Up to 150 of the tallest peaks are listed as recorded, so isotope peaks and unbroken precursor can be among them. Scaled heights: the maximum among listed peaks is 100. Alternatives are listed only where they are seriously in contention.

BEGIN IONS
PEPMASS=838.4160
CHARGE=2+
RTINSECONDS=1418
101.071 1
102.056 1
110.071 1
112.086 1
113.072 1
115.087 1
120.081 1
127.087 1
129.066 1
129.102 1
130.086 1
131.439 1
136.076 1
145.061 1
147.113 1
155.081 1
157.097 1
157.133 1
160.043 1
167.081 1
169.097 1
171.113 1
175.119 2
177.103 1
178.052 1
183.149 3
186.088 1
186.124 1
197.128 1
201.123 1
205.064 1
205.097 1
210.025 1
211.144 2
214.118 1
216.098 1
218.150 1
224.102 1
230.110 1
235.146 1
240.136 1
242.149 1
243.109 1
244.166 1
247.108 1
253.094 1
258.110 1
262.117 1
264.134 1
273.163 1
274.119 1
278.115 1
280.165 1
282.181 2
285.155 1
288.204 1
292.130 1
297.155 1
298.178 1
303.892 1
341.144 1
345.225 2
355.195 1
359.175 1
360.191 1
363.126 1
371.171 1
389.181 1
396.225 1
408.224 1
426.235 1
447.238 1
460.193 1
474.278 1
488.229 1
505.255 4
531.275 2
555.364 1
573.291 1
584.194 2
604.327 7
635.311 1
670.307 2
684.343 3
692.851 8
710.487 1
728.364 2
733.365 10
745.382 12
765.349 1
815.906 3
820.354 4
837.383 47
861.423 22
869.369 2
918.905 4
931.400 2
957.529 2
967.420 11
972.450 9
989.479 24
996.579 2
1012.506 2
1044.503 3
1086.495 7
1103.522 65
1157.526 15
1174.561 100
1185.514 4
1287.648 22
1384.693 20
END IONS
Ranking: {"FGSPIANQQEVC[Carbamidomethyl]GIR": "99%"}
Elemental formula: C71H114N22O23S
Calculated mass: 1674.8148 Da
Error: +1.6 ppm
Cleavages seen: 13 of 14
Residues whose order the peaks leave open: F1-G2
Peak assignments:
mz,ion
1174.561,y10
1103.522,y9
989.479,y8
861.423,y7
1287.648,y11
1384.693,y12
1157.526,y10-NH3
733.365,y6
972.450,y8-NH3
692.851,y12(2+)
604.327,y5
1086.495,y9-NH3
505.255,y4
183.149,int. PI-CO
684.343,y12-NH3(2+)
175.119,y1
211.144,int. PI
345.225,y3
282.181,int. PIA
280.165,int. SPI-H2O
292.130,b3
205.097,b2
371.171,b4-H2O
120.081,F immonium
396.225,int. PIAN
389.181,b4
264.134,a3
488.229,y4-NH3
243.109,int. NQ
274.119,b3-H2O
298.178,int. SPI
355.195,int. GSPI
288.204,y2
258.110,int. QE
186.088,int. AN
177.103,a2
145.061,int. GS
101.071,Q immonium
171.113,int. GI
102.056,E immonium
112.086,R-NH3 immonium

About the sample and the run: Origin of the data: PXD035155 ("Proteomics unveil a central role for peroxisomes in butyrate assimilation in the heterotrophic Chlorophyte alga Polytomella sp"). Species: Polytomella sp. SAG 198.80. Conditions of this sample: strain: SAG 198.80; material: cells; medium: HAP medium with acetate (1 gC/L); time: exponential growth phase. Protease: trypsin. Measured on Q Exactive HF.